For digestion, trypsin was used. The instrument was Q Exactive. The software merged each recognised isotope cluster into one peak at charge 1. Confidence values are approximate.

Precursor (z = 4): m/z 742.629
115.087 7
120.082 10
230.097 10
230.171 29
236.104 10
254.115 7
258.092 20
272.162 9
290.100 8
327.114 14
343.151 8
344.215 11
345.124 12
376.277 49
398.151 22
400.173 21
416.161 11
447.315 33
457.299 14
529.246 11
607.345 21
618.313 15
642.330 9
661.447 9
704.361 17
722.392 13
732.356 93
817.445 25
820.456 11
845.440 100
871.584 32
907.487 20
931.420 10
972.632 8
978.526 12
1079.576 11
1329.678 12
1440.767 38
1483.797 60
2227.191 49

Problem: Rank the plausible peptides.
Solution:
- [TMT6plex]-NLC[Carbamidomethyl]N[Deamidated]IPC[Carbamidomethyl]SALLSSDITASVNC[Carbamidomethyl]AK[TMT6plex] | high

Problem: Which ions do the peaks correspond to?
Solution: y1 376.277; y2 447.315; y3 607.345; y5 820.456; y6 907.487; y7 978.526; y8 1079.576; b1 344.215; b2 457.299; b4 732.356; b5 845.440; y4-NH3 704.361; a5 817.445; internal PC[Carbamidomethyl]-CO 230.097; internal PC[Carbamidomethyl] 258.092; internal SAL 272.162; internal SSD 290.100; internal PC[Carbamidomethyl]S-H2O 327.114; internal PC[Carbamidomethyl]S 345.124; internal PC[Carbamidomethyl]SA 416.161; internal PC[Carbamidomethyl]SAL 529.246; internal PC[Carbamidomethyl]SALL 642.330; cleaved tag 230.171

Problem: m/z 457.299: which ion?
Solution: The ion b2 gives the peak at m/z 457.299; it corresponds to the first 2 residues (NL), charge 1+.

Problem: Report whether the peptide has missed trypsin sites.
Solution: Zero missed sites.

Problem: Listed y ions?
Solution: y1, y2, y3, y5, y6, y7 and y8.